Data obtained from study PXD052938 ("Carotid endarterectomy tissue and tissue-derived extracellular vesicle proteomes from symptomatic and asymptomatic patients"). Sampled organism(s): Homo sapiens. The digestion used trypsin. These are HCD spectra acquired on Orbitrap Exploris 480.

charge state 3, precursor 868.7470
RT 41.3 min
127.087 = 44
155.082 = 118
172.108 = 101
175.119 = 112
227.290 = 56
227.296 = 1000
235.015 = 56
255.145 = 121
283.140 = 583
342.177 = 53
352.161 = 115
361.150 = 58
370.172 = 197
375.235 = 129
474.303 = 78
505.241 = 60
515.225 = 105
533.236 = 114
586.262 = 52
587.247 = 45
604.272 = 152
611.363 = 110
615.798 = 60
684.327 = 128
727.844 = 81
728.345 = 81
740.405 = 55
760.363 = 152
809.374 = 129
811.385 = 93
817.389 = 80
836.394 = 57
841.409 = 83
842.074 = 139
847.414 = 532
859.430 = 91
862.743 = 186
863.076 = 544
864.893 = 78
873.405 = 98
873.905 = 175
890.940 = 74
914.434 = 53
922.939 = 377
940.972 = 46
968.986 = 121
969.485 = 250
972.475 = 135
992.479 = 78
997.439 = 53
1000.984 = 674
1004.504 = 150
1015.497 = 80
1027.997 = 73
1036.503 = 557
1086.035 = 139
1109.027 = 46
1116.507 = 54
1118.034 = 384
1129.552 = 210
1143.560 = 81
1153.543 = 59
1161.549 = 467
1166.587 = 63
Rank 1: PGQSYAGVVQYSHSQM(+15.99)QEHVSLR (99%)
Precursor error: +0.2 ppm | Share of listed intensity explained: 84% | Precursor neutral mass: 2603.219 Da | Cleavage: one end was not made by the enzyme
Marked peaks: y(17)^2 1000.984, b(3) 283.140, y(18)^2 1036.503, precursor-NH3^3 863.076, precursor-CH4SO^3 847.414, y(20)^2 1161.549, y(19)^2 1118.034, y(15)^2 922.939, b(10)-H2O 969.485, y(20)-CH4SO^2 1129.552, b(4) 370.172, precursor-H2O^3 862.743, y(14)^2 13C 873.905, b(8) 760.363, b(6) 604.272, y(18)-CH4SO^2 1004.504, y(19)-CH4SO^2 1086.035, y(16)^2 972.475, y(3) 375.235, y(13)^2 809.374, y(11)^2 684.327, y(17)-CH4SO^2 968.986, a(3) 255.145, b(2) 155.082, b(4)-H2O 352.161, b(5) 533.236, y(1) 175.119, y(5) 611.363, b(5)-H2O 515.225, y(14)^2 873.405, b(9) 859.430, y(14)-CH4SO^2 841.409, y(12)^2 13C 728.345, y(9) 1143.560, y(12)^2 727.844, y(8) 1015.497, y(21)^3 817.389, y(4) 474.303, y(17)-NH3^2 992.479, y(14)-NH3^2 864.893, y(15)-CH4SO^2 890.940, y(18)-NH3^2 1027.997, y(10)-CH4SO 1166.587, a(5) 505.241, y(10)^2 615.798, y(22)^3 836.394, y(6) 740.405, y(15)-NH3^2 914.434, b(18)^2 997.439, a(4) 342.177, b(6)-H2O 586.262, y(19)-H2O^2 1109.027, b(6)-NH3 587.247, a(2) 127.087